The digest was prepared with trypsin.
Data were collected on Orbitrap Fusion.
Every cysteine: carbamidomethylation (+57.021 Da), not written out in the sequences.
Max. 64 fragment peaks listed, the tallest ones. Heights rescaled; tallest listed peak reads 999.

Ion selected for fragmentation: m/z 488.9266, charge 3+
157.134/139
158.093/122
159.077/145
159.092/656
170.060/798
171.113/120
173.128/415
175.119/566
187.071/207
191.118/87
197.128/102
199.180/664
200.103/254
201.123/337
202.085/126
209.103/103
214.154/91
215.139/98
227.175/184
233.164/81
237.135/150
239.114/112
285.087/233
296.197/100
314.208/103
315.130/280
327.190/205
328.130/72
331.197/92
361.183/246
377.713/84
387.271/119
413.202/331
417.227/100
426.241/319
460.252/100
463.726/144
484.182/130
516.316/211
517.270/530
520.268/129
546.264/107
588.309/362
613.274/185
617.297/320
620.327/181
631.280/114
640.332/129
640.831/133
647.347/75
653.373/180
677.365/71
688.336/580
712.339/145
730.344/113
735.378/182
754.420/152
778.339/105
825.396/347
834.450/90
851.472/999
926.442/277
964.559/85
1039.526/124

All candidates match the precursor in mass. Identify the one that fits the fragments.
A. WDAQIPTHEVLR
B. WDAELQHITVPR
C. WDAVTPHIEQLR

Select A (WDAQIPTHEVLR).

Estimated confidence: confident
Ion assignments:
175.119: y1 +R
387.271: y3 +VL
516.316: y4 +E
653.373: y5 +H
327.190: y5^2
754.420: y6 +T
377.713: y6^2
851.472: y7 +P
426.241: y7^2
964.559: y8 +I
158.093: y1-NH3
834.450: y7-NH3
484.182: b4-NH3
315.130: int(DAQ)
677.365: int(PTHEVL)
159.092: immonium W
Probably mixed in: LLSILTHAAEQNR (3+), giving b2 227.175, b3 314.208, y4 546.264, y5 617.297, y6 688.336, y7 825.396, y8 926.442, y9 1039.526